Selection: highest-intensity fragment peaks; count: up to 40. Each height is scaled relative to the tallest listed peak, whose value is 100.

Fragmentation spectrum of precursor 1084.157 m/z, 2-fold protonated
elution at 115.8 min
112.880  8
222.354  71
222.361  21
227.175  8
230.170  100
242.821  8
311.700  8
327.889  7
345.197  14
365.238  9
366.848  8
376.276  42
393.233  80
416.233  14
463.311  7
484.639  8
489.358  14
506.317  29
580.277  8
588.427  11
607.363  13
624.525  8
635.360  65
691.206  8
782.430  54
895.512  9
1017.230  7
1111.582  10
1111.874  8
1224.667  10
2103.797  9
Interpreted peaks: 376.276 is y1 | 489.358 is y2 | 588.427 is y3 | 393.233 is b1 | 506.317 is b2 | 635.360 is b3 | 782.430 is b4 | 895.512 is b5 | 1111.582 is b7 | 1224.667 is b8 | 365.238 is a1 | 607.363 is a3 | 227.175 is internal II | 230.170 is tag ion
First choice: [TMT6plex]-YLEFISEIIIEVLK[TMT6plex]
Estimated probability: 0.99
Could also be: none close
Formula: C99[13C]8H173N17[15N]2O27 | Monoisotopic mass: 2166.2957 Da | Share of listed intensity explained: 67% | Bonds covered: 10 of 13 | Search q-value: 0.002 | Source protein: Myoglobin (Mb, P04247) | Observed mass: 2166.299 Da | Residues whose order the peaks leave open: S6-E7, I9-E11

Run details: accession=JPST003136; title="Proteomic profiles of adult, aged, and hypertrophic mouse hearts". Sample origin: Mus musculus. Recorded for this sample: strain: C57BL/6J; material: heart left ventricle. Digestion: trypsin. Data were collected with HCD fragmentation on Q Exactive.